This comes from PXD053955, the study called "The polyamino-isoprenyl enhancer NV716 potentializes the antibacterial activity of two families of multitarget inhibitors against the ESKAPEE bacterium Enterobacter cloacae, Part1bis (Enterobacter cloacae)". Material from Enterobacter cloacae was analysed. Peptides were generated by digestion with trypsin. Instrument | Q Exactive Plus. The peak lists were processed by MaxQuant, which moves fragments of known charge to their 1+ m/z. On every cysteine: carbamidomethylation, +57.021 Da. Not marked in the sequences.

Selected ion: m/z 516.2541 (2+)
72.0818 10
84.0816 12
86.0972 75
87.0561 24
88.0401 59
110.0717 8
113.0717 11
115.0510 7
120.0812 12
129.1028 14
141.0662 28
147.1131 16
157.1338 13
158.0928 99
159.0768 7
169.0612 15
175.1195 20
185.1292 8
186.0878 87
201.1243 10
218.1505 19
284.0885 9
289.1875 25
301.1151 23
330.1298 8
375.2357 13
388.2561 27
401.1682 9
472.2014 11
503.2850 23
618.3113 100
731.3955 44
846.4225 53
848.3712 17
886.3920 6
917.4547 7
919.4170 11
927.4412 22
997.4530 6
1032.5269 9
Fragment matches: imm V = 72.08; imm K-NH3 = 84.08; imm L/I = 86.10; a1 = 87.06; imm D = 88.04; y1-H2O = 129.10; y1 = 147.11; a2 = 158.09; b2-NH3 = 169.06; b2 = 186.09; y2-NH3 = 201.12; y2 = 218.15; b3-NH3 = 284.09; y3 = 289.19; b3 = 301.12; int(N[+0.9840]DV) = 330.13; y4 = 388.26; int(N[+0.9840]DVA) = 401.17; y5 = 503.29; y6 = 618.31; y7 = 731.40; y8 = 846.42; y9 = 917.45
Rank 1: NADIN[+0.9840]DVAAK
Probability: 99%
Formula: C42H70N12O18
Monoisotopic mass: 1030.4931 Da
Intensity explained: 79%
Bonds covered: 9 of 9
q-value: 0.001